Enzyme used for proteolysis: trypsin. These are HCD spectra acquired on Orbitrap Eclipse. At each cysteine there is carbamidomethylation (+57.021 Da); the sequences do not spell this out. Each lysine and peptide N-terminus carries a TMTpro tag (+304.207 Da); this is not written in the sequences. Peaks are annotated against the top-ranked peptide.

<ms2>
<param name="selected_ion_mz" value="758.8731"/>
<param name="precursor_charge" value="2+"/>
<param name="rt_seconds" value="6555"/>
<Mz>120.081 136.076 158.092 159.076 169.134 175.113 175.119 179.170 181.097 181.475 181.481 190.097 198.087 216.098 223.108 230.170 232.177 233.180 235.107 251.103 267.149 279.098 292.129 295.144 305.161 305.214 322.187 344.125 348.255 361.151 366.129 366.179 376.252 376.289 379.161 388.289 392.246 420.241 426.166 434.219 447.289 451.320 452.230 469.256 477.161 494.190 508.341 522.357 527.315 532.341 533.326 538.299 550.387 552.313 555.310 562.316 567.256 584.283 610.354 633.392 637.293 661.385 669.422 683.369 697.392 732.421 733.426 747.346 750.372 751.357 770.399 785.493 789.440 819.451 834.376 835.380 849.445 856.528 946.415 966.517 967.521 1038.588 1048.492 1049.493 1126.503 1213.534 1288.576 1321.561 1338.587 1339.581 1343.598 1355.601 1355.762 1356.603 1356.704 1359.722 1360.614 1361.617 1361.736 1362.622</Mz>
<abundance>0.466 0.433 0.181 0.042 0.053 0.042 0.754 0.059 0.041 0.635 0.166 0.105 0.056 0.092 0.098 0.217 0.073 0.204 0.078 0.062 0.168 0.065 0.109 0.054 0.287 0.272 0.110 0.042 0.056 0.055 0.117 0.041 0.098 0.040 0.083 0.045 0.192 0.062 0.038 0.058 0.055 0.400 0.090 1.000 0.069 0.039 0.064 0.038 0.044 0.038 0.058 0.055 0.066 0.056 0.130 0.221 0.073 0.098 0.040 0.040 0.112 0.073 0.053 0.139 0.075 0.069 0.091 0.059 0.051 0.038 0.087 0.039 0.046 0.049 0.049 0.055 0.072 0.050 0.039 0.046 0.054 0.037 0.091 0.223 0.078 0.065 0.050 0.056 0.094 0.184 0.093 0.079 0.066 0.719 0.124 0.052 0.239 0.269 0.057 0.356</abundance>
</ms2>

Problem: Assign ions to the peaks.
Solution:
175.119 → y1
322.187 → y2
469.256 → y3
584.283 → y4
747.346 → y5
834.376 → y6
392.246 → b1
555.310 → b2
683.369 → b3
770.399 → b4
1048.492 → b6
158.092 → y1-17
305.161 → y2-17
452.230 → y3-17
567.256 → y4-17
527.315 → a2
361.151 → internal YQS-18
366.129 → internal SYD
379.161 → internal YQS
426.166 → internal YDF
494.190 → internal QSYD
120.081 → F immonium
136.076 → Y immonium
305.214 → intact tag

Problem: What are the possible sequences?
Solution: SYQSYDFFR
Estimated confidence: secure

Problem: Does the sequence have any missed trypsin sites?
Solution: No.

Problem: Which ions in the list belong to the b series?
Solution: b1, b2, b3, b4 and b6.

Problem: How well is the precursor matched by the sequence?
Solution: Theory gives m/z 758.8732; the error is then -0.2 ppm.